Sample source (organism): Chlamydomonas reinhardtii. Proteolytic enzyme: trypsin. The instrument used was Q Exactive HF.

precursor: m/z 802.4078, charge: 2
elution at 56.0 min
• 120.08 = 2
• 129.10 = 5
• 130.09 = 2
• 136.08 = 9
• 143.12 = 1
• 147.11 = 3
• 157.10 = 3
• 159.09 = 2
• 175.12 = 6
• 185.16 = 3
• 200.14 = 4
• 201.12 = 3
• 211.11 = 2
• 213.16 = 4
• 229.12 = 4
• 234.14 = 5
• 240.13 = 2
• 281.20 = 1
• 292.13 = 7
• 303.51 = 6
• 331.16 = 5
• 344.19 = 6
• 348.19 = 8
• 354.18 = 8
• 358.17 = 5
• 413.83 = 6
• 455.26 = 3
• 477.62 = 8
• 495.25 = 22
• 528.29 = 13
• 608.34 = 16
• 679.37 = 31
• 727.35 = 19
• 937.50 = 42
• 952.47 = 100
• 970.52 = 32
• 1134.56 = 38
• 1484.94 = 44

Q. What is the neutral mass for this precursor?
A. In daltons, 1602.801, from (m/z − 1.00728) × 2.

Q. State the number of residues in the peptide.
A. Peptide length = 15 residues.

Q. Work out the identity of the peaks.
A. 147.11 -> y1 +K; 234.14 -> y2 +S; 348.19 -> y3 +N; 495.25 -> y4 +F; 608.34 -> y5 +L; 679.37 -> y6 +A; 970.52 -> y8 +QY; 157.10 -> b2 +VG; 358.17 -> b5 +GSG; 130.09 -> y1-NH3; 331.16 -> y3-NH3; 952.47 -> y8-H2O; 129.10 -> a2; 292.13 -> internal-YQ; 120.08 -> F immonium; 136.08 -> Y immonium

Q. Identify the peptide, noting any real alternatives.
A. VGGSGLYQYALFNSK
ID confidence: 0.99

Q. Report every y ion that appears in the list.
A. y1, y2, y3, y4, y5, y6 and y8.

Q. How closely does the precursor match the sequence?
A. Against the calculated m/z of 802.4094, the error is -2.0 ppm.

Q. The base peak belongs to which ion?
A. The ion observed at m/z 952.47 is y8-H2O. It represents the last 8 residues (QYALFNSK), charge 1+ after loss of water.

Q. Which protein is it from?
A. Pherophorin domain-containing protein (CHLRE_07g330750v5, A0A2K3DJV6), residues 182 to 196.